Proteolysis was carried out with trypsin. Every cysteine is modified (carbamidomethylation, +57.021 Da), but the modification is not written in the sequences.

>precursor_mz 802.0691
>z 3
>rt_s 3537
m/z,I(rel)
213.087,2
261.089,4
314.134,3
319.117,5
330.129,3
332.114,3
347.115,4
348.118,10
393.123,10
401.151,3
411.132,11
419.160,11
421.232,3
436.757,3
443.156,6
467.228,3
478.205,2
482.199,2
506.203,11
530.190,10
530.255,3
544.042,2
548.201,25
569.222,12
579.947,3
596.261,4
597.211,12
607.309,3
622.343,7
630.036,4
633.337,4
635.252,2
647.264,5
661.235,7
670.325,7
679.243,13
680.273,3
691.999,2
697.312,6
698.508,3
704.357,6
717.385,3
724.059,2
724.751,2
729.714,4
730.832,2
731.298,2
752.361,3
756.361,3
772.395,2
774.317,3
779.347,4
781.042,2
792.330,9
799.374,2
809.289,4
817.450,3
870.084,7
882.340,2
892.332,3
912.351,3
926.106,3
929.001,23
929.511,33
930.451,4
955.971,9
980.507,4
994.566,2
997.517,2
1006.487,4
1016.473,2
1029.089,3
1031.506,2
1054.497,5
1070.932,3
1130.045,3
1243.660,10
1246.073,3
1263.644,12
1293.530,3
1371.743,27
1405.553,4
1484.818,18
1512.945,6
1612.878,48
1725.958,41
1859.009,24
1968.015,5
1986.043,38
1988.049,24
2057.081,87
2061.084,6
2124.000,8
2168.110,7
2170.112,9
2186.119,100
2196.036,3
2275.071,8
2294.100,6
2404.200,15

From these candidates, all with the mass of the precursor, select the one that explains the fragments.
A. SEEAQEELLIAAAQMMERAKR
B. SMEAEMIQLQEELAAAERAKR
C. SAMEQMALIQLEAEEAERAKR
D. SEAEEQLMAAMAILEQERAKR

B, peptide SMEAEMIQLQEELAAAERAKR. Number of matched b and y ions: 1 for A, 16 for B, 3 for C and 2 for D.

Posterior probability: 99%
Assignments: internal-ME (261.089); internal-EAE (330.129); b3 (348.118); b4-18 (401.151); b4 (419.160); y8^2 (436.757); b5-18 (530.190); b5 (548.201); y11^2 (622.343); b6-18 (661.235); b6 (679.243); b7-18 (774.317); b7 (792.330); y16^2 (929.001); y11 (1243.660); y12 (1371.743); y13 (1484.818); y14 (1612.878); y15 (1725.958); y17-18 (1968.015); y17 (1986.043); y18 (2057.081); y19-18 (2168.110); y19 (2186.119); prec (2404.200)